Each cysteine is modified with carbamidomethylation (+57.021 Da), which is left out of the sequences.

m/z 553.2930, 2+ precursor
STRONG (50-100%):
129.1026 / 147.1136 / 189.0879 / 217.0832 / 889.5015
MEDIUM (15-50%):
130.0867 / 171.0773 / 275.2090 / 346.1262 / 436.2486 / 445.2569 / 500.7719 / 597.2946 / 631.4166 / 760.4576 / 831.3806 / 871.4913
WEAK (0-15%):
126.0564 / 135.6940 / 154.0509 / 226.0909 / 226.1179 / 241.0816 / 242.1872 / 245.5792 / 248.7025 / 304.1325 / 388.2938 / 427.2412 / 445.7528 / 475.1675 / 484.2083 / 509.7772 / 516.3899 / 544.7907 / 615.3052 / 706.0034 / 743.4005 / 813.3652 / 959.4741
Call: SEEEDKLKK
P(correct): 0.99
Chemical formula: C46H80N12O19
Calculated mass: 1104.5663 Da
Error: +4.7 ppm
Share of listed intensity explained: 78%
Bond coverage: 8 of 8
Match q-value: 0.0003
From protein: L-lactate dehydrogenase (LOC110088549, A0A6J0V0Z8)
Location: 310-318
Order taken from the database: none
Peaks accounted for:
m/z 129.1026: y1-H2O
m/z 130.0867: y1-NH3
m/z 147.1136: y1
m/z 189.0879: a2
m/z 217.0832: b2
m/z 242.1872: int. KL
m/z 275.2090: y2
m/z 346.1262: b3
m/z 388.2938: y3
m/z 436.2486: y7-H2O++
m/z 445.2569: y7++
m/z 475.1675: b4
m/z 500.7719: y8-H2O++
m/z 509.7772: y8++
m/z 516.3899: y4
m/z 631.4166: y5
m/z 760.4576: y6
m/z 813.3652: b7-H2O
m/z 831.3806: b7
m/z 871.4913: y7-H2O
m/z 889.5015: y7
m/z 959.4741: b8

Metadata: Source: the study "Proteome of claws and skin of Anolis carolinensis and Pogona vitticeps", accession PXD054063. The study's record names Anolis carolinensis and Pogona vitticeps. Conditions of this sample: material: back skin. Proteins were digested with trypsin. Mass spectrometer Orbitrap Exploris 480, fragmentation HCD.